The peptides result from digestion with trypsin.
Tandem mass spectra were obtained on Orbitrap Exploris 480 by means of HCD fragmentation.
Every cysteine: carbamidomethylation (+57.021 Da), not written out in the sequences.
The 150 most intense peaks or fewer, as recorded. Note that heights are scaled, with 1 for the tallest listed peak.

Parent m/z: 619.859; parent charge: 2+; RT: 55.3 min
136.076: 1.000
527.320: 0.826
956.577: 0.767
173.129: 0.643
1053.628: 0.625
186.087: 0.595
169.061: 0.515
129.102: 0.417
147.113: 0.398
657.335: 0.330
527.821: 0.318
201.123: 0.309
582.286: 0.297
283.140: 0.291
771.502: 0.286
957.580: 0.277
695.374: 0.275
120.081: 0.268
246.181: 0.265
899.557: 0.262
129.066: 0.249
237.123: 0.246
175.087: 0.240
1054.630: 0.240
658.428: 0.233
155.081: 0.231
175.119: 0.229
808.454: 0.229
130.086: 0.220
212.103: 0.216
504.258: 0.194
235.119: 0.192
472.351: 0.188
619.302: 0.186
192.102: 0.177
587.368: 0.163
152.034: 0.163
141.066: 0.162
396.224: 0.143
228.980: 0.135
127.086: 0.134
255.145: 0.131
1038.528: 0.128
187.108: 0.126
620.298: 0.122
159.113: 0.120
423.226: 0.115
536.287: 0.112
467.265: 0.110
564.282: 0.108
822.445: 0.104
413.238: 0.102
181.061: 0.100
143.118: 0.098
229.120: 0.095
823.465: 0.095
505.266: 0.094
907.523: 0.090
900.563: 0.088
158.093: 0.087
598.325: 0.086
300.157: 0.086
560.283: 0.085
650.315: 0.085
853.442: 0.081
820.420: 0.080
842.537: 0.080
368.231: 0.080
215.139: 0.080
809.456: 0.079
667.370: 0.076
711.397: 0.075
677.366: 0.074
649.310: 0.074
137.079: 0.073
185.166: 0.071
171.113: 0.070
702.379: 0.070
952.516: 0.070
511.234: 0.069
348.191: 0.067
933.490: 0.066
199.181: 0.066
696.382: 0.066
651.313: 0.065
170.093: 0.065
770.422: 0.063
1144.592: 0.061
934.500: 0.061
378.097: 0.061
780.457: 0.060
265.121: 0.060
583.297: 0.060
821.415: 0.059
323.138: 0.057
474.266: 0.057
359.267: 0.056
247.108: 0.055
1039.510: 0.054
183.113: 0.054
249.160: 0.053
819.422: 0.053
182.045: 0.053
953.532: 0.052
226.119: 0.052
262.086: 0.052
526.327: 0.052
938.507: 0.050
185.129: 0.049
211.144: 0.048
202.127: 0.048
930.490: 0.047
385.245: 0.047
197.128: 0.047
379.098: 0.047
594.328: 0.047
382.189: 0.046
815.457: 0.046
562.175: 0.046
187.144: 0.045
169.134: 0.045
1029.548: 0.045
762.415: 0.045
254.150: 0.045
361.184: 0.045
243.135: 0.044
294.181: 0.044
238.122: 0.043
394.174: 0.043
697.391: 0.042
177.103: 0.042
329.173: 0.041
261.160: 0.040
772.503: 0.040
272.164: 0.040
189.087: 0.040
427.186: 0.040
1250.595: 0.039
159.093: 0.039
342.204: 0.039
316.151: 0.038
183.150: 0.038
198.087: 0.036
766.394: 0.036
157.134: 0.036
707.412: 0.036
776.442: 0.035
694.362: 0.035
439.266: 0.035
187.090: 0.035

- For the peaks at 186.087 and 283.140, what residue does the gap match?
  Delta = 97.053; match: proline (P) (residue mass 97.053).

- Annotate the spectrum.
  129.102: y1-H2O, 130.086: y1-NH3, 147.113: y1, 158.093: a2, 169.061: b2-NH3, 186.087: b2, 187.090: b2 M+1, 212.103: internal PGG, 246.181: y2, 255.145: a3, 283.140: b3, 300.157: internal LAD, 323.138: b4-NH3, 342.204: internal DLI, 359.267: y3, 396.224: internal PGGAL, 413.238: internal LADL, 467.265: internal PGGALA, 472.351: y4, 527.320: y11²⁺, 527.821: y11²⁺ M+1, 564.282: b7-NH3, 771.502: y7, 772.503: y7 M+1, 842.537: y8, 899.557: y9, 900.563: y9 M+1, 956.577: y10, 957.580: y10 M+1, 1053.628: y11, 1054.630: y11 M+1

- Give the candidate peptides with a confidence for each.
  * GQPGGALADLIVK, 0.99